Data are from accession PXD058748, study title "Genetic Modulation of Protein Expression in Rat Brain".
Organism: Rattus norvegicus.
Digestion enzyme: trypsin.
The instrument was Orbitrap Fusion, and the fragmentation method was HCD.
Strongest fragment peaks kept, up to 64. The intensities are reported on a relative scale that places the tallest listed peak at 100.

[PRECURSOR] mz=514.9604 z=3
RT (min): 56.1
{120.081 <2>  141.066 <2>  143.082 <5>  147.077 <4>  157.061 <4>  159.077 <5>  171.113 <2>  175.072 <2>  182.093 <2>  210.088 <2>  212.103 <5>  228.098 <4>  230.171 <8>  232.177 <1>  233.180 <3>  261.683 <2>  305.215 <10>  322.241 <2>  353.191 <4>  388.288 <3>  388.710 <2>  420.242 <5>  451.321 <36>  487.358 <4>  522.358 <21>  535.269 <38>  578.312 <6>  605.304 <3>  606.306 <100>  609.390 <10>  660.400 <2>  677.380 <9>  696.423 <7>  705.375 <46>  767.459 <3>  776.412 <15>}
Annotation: 606.306 [b3] | 705.375 [b4] | 535.269 [b2] | 451.321 [y1] | 522.358 [y2] | 776.412 [b5] | 609.390 [y3] | 305.215 [whole tag] | 677.380 [a4] | 696.423 [y4] | 578.312 [a3] | 143.082 [internal-AA] | 420.242 [b1] | 159.077 [internal-AS] | 157.061 [internal-SS-H2O] | 147.077 [internal-SS-CO] | 767.459 [y5] | 261.683 [y2²⁺] | 175.072 [internal-SS] | 141.066 [internal-AS-H2O] | 171.113 [internal-AV]
Peptide call: (+304.21)-DDAVAASSAK(+304.21) (secure, 99%)
PTMs: a TMTpro tag on the N-terminus and a TMTpro tag on K10; Molecular formula: C53[13C]14H113N13[15N]4O23; Theoretical neutral mass: 1541.8546 Da; Precursor mass error: +3.1 ppm; Matched intensity: 87%; Protein: Protein diaphanous homolog 1 (Diaph1, F1M775); Species: Rattus norvegicus